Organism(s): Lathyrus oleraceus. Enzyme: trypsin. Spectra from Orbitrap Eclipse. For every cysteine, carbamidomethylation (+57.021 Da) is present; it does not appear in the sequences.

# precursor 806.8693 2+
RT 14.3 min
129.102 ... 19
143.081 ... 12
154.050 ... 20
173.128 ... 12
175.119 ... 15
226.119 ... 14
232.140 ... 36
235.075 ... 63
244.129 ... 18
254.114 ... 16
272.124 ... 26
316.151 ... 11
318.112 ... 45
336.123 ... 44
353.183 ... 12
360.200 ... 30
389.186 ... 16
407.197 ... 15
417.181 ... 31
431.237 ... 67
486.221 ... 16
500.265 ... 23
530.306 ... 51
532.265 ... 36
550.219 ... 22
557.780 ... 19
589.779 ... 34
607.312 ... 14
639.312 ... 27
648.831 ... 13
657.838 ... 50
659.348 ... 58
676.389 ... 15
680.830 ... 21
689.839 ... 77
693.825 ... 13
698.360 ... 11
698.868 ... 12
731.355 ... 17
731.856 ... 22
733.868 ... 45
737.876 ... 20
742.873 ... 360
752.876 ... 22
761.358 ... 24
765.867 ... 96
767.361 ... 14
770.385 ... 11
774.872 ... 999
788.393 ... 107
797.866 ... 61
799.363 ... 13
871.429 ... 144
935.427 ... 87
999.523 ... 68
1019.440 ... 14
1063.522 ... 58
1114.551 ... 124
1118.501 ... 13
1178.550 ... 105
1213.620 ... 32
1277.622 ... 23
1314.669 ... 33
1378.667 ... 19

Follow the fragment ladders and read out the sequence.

Precursor: m/z 806.8693; charge: 2+; neutral mass: 1611.724 Da.

y series, read from the C-terminus, beginning at water plus a proton (19.018):
y1 175.119: +156.101 = R
y2 232.140: +57.021 = G
y3 360.200: +128.060 = Q
y4 431.237: +71.037 = A
y5 530.306: +99.069 = V
y6 659.348: +129.042 = E
y7 788.393: +129.045 = E
y8 935.427: +147.034 = M(+15.99)
y9 1063.522: +128.095 = K
y10 1178.550: +115.028 = D
y11 1277.622: +99.072 = V
y12 1378.667: +101.045 = T
Step from the final y ion to the whole peptide (MH+): 234.06 = a gap that may be M(+15.99) + S (this step gives no order)

b ions in order from the N-terminus, measured from a proton (1.007):
b2 235.075: +234.068 = a gap that may be M(+15.99) + S (this step gives no order)
b3 336.123: +101.048 = T
b5 550.219: +214.096 = a gap that may be D + V (this step gives no order)

Combined: <gap 234.068>TVDKM[+15.9949]EEVAQGR. These steps give only the mass of each gap.

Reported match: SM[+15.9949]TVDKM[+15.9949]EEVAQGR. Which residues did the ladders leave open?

- SM[+15.9949]: calculated 234.067, observed 234.068
Calculated mass 1611.723 Da; observed 1611.724 Da.

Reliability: very strong
Fragment annotation:
175.119 y1
232.140 y2
235.075 b2
272.124 b3-CH4SO
316.151 int TVD
318.112 b3-H2O
336.123 b3
360.200 y3
417.181 b4-H2O
431.237 y4
486.221 b5-CH4SO
500.265 y9-CH4SO²⁺
530.306 y5
532.265 y9²⁺
550.219 b5
557.780 y10-CH4SO²⁺
589.779 y10²⁺
607.312 y11-CH4SO²⁺
639.312 y11²⁺
657.838 y12-CH4SO²⁺
659.348 y6
680.830 y12-H2O²⁺
689.839 y12²⁺
770.385 y7-H2O
774.872 parent-CH4SO²⁺
788.393 y7
797.866 parent-H2O²⁺
871.429 y8-CH4SO
935.427 y8
999.523 y9-CH4SO
1019.440 b9-CH4SO
1063.522 y9
1114.551 y10-CH4SO
1118.501 b10-CH4SO
1178.550 y10
1213.620 y11-CH4SO
1277.622 y11
1314.669 y12-CH4SO
1378.667 y12